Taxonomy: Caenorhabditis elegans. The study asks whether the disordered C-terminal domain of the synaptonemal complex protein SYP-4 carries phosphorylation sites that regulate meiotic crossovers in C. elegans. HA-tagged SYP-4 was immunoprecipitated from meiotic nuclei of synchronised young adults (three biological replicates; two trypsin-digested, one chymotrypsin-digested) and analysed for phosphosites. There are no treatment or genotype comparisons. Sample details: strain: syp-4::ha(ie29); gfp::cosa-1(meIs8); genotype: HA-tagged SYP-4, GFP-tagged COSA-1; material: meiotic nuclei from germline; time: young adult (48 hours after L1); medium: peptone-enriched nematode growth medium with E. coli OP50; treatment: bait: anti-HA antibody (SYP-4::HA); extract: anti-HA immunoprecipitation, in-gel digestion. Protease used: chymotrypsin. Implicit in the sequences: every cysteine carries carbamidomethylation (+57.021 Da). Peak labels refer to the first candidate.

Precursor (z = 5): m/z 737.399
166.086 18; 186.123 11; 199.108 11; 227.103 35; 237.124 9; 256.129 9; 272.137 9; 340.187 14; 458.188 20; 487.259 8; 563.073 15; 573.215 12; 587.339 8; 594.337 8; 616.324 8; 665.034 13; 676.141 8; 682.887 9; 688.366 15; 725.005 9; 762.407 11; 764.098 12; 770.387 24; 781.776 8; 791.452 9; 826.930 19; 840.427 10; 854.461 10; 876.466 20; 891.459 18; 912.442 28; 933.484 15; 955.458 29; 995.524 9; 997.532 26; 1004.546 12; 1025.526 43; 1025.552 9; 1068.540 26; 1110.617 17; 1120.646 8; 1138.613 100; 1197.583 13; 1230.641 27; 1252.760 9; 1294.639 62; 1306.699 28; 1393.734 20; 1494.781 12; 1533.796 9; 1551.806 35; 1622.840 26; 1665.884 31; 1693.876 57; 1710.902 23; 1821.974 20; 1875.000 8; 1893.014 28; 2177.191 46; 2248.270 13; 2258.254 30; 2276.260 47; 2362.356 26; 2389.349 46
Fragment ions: y1 +F (166.09), y2 +A (237.12), y8 (840.43), y9 +N(+0.98) (955.46), y10 +L (1068.54), y11 +E (1197.58), y12 +P (1294.64), b2 +RD (272.14), b9 (912.44), b10 +I (1025.53), b11 +I (1138.61), b13 +PA (1306.70), b14 +S (1393.73), b15 +T (1494.78), b16 +G (1551.81), b17 +A (1622.84), b18 +A (1693.88), b19 +K (1821.97), b20 +A (1893.01), b23 +VGK (2177.19), b24 +V (2276.26), b25 +I (2389.35), y9-CH4SO (891.46), y10-CH4SO (1004.55), y12-CH4SO (1230.64), b14-H2O²⁺ (688.37), b16-H2O (1533.80), b20-H2O (1875.00), b24-H2O (2258.25), a10 (997.53), a11 (1110.62), a18 (1665.88), a24 (2248.27), internal-GK (186.12), internal-PE-CO (199.11), internal-PE (227.10), internal-PAS (256.13), internal-IPE (340.19)
Putative peptide: RDGRGAGQNIIPASTGAAKAVGKVIPELN(+0.98)GKLTGM(+15.99)AF (secure, 98%)
Calculated mass: 3681.9625 Da | Cleavages seen: 21 of 36 | Precursor neutral mass: 3681.959 Da | Order taken from the database: R1-D2, G3-N9, P12-A13, V21-K23, G30-M35